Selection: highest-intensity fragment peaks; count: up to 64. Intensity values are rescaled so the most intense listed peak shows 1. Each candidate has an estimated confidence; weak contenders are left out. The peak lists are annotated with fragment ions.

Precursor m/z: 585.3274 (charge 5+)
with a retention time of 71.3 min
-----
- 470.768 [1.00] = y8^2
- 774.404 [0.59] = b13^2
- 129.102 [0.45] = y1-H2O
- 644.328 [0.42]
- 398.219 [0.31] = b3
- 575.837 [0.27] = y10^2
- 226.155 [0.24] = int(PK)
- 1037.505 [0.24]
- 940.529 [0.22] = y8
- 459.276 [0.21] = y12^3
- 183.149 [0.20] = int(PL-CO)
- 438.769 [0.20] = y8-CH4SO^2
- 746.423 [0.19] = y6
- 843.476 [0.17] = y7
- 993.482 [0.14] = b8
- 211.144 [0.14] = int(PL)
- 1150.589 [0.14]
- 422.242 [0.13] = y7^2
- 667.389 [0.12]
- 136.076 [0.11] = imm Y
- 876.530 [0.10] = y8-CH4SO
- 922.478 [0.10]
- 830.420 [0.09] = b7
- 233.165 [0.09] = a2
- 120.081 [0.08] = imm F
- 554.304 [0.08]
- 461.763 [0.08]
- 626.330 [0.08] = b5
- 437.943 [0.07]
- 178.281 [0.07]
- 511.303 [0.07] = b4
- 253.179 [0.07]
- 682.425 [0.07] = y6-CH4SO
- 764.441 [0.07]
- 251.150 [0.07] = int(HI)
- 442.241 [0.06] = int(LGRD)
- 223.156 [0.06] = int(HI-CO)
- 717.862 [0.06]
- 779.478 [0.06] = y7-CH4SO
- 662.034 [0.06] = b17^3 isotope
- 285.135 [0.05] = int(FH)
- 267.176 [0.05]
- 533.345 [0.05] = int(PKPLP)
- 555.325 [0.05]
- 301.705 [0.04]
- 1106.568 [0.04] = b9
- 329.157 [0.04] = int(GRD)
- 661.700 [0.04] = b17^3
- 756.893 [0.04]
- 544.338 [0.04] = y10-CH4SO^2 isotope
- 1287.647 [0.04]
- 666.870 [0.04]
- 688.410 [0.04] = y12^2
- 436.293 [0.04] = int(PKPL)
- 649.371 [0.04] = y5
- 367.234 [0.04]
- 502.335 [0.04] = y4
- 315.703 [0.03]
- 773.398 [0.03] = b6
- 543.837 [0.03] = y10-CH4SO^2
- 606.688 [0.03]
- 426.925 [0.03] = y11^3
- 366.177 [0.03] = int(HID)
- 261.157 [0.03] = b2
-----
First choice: LFHIDFGYILGRDPKPLPPPM(+15.99)KLNK [0.99]
Modifications: oxidation on M21 | Chemical formula: C139H216N34O33S | Calculated mass: 2921.5990 Da | Protein: Phosphatidylinositol 3-kinase catalytic subunit type 3 (PIK3C3, Q8NEB9) | Organism: Homo sapiens | Observed mass: 2921.601 Da | Order not shown by the fragments: L1-F2, L10-D13, P16-L17, K22-K25

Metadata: The sample was sourced from Homo sapiens. Proteolysis: trypsin. MS instrument: Orbitrap Fusion Lumos.